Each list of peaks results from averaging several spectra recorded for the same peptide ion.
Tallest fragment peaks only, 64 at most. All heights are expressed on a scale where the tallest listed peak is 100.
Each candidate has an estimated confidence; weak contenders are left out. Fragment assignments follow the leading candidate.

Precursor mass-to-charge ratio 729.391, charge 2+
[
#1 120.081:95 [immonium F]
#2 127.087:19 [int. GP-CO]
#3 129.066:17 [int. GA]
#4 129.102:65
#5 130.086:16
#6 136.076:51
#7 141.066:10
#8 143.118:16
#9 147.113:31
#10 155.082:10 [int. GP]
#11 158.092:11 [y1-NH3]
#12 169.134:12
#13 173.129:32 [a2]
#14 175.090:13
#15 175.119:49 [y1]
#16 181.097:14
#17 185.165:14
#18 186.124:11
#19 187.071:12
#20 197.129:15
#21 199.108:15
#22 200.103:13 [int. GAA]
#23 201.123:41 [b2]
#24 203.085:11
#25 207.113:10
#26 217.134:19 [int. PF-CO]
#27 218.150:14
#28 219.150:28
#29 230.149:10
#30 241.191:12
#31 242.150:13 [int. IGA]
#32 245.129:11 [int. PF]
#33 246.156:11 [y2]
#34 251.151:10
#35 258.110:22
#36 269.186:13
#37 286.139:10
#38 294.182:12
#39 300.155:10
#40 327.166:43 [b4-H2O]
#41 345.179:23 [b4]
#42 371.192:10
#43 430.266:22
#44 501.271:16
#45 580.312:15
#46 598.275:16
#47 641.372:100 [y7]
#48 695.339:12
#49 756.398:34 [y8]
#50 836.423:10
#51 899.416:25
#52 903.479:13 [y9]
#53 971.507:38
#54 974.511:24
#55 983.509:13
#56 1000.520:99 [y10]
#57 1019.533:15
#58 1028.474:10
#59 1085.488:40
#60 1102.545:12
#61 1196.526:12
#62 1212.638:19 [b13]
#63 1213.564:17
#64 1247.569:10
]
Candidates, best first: {"SLSGIPFN(+0.98)GPIGAAR": "99%"}
Mods: deamidation on N8 | Monoisotopic mass: 1456.7674 Da | Share of listed intensity explained: 47% | Cleavages seen: 8 of 14

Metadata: Source organism: Escherichia coli. For these spectra the fragmentation method was HCD.